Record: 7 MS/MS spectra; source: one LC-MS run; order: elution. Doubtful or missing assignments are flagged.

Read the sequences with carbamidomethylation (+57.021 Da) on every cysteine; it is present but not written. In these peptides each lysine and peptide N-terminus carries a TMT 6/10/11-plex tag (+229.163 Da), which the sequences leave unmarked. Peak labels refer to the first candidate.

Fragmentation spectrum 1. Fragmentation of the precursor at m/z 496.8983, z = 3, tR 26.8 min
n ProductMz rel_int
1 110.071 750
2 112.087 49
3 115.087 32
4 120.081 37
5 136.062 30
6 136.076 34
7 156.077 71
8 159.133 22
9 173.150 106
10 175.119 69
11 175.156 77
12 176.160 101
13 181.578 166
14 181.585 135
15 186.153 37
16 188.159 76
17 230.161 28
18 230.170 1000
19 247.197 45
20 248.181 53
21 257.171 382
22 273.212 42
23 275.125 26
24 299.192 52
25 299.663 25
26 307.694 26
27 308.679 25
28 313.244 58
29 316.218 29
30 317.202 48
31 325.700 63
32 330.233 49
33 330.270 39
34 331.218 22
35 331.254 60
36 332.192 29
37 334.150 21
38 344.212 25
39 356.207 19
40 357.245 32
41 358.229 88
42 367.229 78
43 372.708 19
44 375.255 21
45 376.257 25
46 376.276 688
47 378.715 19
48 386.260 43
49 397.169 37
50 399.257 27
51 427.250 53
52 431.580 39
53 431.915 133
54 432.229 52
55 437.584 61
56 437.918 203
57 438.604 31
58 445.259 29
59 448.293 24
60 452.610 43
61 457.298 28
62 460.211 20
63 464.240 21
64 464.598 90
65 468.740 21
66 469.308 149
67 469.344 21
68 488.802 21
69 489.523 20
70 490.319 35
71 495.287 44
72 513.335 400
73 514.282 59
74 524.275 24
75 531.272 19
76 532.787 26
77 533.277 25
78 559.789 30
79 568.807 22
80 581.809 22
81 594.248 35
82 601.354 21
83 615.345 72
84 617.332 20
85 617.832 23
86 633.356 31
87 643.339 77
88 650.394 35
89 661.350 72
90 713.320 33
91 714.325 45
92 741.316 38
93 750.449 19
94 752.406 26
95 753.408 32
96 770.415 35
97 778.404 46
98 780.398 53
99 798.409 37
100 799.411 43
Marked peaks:
376.276,y1 +K
513.335,y2 +H
257.171,y2²⁺
650.394,y3 +H
325.700,y3²⁺
397.169,b1 +S[Phospho]
427.250,b2-H3PO4
594.248,b3-H3PO4
741.316,b4-H3PO4
464.240,precursor-H3PO4³⁺
110.071,immonium H
120.081,immonium F
230.170,whole tag
Best hit: S[Phospho]QS[Phospho]FHHK, 80%
Measured neutral mass: 1487.673 Da

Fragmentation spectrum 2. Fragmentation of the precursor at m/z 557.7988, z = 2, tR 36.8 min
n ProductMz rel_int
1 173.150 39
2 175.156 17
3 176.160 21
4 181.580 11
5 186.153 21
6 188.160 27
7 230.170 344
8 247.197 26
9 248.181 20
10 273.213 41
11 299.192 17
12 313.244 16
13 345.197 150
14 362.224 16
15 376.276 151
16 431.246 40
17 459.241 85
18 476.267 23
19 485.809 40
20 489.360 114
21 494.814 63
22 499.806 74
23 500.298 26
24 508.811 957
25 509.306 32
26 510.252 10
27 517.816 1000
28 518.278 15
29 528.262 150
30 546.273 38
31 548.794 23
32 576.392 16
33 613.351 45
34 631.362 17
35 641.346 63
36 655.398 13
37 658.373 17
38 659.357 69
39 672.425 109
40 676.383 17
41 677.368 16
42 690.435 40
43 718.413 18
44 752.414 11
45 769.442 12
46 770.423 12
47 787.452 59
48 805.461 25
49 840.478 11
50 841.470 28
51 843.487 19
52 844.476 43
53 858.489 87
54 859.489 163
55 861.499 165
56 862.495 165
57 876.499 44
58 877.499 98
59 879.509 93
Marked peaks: none made
Best hit: unassigned
Measured neutral mass: 1113.583 Da

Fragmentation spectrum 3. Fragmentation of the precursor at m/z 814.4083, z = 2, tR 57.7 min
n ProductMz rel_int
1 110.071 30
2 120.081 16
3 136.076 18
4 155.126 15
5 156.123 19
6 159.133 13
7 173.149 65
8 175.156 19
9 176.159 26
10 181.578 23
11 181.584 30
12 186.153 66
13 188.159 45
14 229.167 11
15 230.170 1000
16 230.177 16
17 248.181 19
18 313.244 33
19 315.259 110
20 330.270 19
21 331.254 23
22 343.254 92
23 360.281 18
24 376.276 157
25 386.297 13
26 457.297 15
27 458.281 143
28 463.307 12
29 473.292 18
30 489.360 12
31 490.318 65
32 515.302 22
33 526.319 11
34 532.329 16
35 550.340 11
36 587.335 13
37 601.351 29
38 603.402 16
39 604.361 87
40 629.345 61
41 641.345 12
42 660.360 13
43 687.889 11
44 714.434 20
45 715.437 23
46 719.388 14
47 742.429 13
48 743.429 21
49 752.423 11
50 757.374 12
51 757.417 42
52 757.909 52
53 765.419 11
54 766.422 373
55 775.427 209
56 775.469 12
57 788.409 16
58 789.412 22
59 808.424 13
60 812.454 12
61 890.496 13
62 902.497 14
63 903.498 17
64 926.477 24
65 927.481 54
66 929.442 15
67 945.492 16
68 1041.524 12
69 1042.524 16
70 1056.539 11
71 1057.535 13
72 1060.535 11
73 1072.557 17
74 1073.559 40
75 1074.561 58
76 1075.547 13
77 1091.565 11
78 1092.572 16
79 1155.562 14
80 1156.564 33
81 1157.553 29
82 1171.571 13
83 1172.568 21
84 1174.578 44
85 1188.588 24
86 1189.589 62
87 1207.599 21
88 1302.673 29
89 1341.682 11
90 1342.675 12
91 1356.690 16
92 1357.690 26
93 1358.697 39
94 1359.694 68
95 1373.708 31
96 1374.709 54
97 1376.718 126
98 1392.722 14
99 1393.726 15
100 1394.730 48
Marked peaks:
376.276,y1 +K
490.318,y2 +N
604.361,y3 +N
719.388,y4 +D
343.254,b1 +I
458.281,b2 +D
515.302,b3 +G
629.345,b4 +N
742.429,b5 +I
473.292,y2-NH3
587.335,y3-NH3
788.409,y5-H3PO4
1072.557,y8-H3PO4
926.477,b7-H3PO4
315.259,a1
601.351,a4
714.434,a5
765.419,precursor-H3PO4²⁺
230.170,whole tag
Best hit: IDGNIS[Phospho]DNNK, 99%
Theoretical neutral mass: 1626.8020 Da
Measured neutral mass: 1626.802 Da

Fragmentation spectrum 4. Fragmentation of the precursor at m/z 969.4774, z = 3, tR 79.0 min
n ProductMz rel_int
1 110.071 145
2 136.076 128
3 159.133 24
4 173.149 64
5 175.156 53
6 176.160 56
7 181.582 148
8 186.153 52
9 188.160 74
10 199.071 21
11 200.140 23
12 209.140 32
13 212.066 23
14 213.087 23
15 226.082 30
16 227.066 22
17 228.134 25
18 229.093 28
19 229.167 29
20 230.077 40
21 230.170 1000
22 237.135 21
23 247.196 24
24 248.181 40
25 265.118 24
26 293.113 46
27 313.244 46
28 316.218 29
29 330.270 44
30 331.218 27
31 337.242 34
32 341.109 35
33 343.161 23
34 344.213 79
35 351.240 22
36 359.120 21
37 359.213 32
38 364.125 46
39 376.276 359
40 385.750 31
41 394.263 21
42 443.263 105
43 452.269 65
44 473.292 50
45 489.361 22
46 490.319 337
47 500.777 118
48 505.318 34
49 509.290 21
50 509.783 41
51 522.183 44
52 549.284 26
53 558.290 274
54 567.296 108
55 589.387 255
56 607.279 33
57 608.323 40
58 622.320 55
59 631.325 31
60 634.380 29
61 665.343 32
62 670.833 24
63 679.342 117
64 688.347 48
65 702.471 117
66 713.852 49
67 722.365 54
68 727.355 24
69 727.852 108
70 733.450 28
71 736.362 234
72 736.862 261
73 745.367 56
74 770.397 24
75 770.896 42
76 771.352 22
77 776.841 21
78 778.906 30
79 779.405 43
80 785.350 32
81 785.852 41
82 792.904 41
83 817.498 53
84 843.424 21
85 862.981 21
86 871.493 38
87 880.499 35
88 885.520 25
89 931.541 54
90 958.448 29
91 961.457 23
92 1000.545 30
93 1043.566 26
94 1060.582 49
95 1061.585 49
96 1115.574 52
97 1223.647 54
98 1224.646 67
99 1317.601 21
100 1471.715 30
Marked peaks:
376.276,y1 +K
490.319,y2 +N
589.387,y3 +V
702.471,y4 +I
817.498,y5 +D
931.541,y6 +N
1060.582,y7 +E
344.213,b1 +N
351.240,b2²⁺ +K
452.269,b4²⁺ +SD
509.783,b5²⁺ +D
567.296,b6²⁺ +D
631.325,b7²⁺ +Q
688.347,b8²⁺ +N
745.367,b9²⁺ +N
473.292,y2-NH3
1043.566,y7-NH3
385.750,b3-H2O²⁺
885.520,b4-H2O
443.263,b4-H2O²⁺
1000.545,b5-H2O
500.777,b5-H2O²⁺
1115.574,b6-H2O
558.290,b6-H2O²⁺
622.320,b7-H2O²⁺
679.342,b8-H2O²⁺
1471.715,b9-H2O
736.362,b9-H2O²⁺
792.904,b10-H2O²⁺
316.218,a1
200.140,int NI-CO
228.134,int NI
229.093,int NN
230.077,int ND
343.161,int NDI
359.120,int DDQ
136.076,immonium Y
230.170,whole tag
736.862,b9-H2O²⁺ iso1
1061.585,y7 iso1
Best hit: NKSDDDQNNIY[Phospho]ENDIVNK via the M+1 peak, 90%
Theoretical neutral mass: 2904.4111 Da
Measured neutral mass: 2905.410 Da (M+1 peak)

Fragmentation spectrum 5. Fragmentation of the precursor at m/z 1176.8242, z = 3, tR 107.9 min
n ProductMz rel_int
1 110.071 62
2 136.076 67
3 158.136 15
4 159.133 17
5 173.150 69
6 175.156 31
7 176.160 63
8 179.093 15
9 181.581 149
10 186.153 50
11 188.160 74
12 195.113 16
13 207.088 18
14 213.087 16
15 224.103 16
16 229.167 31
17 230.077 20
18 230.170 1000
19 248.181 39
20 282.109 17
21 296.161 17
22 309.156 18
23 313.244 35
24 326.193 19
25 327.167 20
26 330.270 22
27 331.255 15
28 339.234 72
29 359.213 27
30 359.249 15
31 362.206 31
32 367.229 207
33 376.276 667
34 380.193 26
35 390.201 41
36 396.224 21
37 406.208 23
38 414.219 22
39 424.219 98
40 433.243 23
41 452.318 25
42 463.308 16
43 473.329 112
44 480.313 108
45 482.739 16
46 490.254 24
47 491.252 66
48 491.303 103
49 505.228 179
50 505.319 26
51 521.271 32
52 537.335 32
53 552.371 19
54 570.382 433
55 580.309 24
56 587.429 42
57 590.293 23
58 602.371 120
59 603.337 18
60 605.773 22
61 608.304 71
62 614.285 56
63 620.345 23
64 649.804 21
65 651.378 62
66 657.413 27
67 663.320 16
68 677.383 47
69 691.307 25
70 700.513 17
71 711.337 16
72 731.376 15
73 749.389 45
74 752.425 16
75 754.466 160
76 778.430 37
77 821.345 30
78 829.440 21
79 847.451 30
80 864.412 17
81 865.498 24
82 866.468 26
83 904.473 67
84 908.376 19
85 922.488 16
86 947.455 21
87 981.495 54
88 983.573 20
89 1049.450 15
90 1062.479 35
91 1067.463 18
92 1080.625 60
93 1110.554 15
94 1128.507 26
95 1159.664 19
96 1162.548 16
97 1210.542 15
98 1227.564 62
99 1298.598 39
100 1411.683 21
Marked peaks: none made
Best hit: unidentified
Measured neutral mass: 3527.451 Da

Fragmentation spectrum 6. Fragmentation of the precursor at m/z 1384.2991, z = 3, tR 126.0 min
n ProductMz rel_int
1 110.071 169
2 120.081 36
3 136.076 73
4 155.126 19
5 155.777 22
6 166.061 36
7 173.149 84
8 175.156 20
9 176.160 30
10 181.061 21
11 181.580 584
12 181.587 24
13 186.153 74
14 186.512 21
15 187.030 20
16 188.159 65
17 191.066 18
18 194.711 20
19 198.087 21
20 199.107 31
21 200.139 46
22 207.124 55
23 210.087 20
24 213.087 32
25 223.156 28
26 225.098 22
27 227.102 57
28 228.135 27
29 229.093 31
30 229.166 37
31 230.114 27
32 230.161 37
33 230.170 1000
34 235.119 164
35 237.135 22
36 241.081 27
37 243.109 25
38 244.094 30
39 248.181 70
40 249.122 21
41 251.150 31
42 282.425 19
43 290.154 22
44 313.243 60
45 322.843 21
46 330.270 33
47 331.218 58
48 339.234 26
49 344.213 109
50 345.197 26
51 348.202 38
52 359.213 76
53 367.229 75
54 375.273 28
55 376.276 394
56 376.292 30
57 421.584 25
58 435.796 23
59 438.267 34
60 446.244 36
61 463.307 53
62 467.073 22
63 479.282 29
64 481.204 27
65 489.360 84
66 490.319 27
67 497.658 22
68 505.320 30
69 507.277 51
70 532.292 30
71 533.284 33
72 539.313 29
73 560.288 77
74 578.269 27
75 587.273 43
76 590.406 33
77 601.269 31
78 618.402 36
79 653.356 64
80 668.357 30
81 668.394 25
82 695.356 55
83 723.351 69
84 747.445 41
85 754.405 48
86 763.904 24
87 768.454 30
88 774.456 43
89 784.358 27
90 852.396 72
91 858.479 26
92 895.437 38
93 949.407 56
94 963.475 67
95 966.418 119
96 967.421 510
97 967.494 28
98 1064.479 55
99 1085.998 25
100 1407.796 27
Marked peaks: none made
Best hit: none found
Measured neutral mass: 4149.875 Da

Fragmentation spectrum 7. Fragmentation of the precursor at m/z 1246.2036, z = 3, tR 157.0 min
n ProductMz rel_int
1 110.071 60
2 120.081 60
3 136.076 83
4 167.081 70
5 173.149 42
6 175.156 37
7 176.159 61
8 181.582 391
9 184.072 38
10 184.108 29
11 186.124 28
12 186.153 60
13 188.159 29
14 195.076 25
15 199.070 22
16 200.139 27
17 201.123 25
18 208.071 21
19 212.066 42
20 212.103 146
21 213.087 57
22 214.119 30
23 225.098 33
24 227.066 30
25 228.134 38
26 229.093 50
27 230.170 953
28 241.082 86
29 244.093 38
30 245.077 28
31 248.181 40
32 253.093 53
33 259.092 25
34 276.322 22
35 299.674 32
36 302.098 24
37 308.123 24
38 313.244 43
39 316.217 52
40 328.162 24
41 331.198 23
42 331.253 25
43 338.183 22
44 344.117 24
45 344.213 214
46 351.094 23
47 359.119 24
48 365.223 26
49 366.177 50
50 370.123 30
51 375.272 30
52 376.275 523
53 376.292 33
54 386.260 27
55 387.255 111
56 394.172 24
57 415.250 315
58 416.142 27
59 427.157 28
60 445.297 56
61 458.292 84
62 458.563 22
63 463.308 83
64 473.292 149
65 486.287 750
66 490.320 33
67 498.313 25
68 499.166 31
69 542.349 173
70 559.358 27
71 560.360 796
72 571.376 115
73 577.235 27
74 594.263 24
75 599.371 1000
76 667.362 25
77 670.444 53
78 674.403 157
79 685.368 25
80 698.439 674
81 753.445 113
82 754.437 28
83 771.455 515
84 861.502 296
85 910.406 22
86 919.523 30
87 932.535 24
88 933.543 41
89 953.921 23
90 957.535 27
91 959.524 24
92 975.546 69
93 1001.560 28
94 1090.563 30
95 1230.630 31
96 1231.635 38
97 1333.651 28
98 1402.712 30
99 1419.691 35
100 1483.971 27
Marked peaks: none made
Best hit: none found
Measured neutral mass: 3735.589 Da

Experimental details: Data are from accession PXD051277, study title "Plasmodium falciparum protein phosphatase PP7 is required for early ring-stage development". Sample organism: Plasmodium falciparum 3D7. Sample conditions: strain: 3D7 DiCre PP7-HA:loxP; material: schizonts (saponin-lysed parasite pellet); medium: RPMI 1640 with Albumax II in human erythrocytes; extract: SMOAC phosphopeptide enrichment, basic reversed-phase fractionation; tmt channels: vehicle (DMSO) vs rapamycin-induced PP7 disruption, 5 each; fraction: fraction 4. The protease here was trypsin. The fragmentation method was HCD, and the measurements were made on Orbitrap Eclipse.